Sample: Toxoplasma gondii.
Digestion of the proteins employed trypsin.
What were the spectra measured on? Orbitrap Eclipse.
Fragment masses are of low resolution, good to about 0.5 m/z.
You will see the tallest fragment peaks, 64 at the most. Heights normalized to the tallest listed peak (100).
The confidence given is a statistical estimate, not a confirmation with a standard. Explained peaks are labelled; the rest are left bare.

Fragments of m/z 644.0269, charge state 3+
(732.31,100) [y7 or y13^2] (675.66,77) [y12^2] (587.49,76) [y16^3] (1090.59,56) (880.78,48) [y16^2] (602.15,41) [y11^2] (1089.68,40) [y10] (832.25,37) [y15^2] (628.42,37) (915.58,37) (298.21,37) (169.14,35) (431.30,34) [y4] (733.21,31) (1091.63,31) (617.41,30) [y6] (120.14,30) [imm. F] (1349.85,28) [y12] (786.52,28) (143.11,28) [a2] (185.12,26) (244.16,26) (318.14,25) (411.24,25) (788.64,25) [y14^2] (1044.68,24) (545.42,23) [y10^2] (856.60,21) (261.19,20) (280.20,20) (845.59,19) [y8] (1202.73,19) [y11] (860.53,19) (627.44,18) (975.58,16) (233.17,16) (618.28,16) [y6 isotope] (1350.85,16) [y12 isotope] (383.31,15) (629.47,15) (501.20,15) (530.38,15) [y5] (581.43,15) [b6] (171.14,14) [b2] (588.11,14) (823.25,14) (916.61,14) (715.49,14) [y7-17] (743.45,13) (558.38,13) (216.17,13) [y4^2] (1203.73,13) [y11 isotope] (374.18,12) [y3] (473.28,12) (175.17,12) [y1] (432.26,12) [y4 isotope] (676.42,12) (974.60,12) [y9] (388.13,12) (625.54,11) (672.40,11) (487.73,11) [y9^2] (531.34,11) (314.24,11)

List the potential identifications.
VAPSIIFIDEIDSVGAKR
Assignment confidence: secure
Competing matches: -

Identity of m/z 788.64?
The peak at m/z 788.64 comes from y14^2, that is, the last 14 residues (IIFIDEIDSVGAKR), charge 2+.

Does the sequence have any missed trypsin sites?
1, C-terminal to K17.